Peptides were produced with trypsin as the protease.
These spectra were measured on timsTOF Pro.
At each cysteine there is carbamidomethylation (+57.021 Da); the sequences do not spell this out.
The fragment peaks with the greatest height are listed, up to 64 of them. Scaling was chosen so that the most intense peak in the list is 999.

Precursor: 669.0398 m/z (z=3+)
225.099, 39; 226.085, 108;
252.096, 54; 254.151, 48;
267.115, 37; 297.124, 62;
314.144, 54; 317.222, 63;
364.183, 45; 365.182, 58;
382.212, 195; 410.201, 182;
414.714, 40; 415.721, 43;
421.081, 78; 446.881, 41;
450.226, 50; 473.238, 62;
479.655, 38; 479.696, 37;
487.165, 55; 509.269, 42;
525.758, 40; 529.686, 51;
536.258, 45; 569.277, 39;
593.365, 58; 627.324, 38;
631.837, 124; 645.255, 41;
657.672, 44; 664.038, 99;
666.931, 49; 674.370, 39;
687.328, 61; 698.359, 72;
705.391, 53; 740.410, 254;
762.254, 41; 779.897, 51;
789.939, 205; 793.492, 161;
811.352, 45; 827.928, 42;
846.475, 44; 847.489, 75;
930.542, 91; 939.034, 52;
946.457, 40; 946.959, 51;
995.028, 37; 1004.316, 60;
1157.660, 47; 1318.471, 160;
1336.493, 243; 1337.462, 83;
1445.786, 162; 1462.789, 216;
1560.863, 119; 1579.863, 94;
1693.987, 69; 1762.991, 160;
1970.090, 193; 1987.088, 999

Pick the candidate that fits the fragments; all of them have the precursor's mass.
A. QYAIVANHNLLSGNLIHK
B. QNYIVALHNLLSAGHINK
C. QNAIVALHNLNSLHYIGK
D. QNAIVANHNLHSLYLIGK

Option D.

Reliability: 99%
Ions assigned: 317.222 = y3, 593.365 = y5, 793.492 = y7, 930.542 = y8, 1157.660 = y10, 740.410 = y13++, 789.939 = y14++, 846.475 = y15++, 1762.991 = y16, 939.034 = y17++, 314.144 = b3, 1462.789 = y13-NH3, 1560.863 = y14-H2O, 225.099 = b2-H2O, 226.085 = b2-NH3, 297.124 = b3-NH3, 410.201 = b4-NH3, 509.269 = b5-NH3, 415.721 = b8-H2O++, 473.238 = b9-NH3++, 698.359 = b13-NH3++, 779.897 = b14-NH3++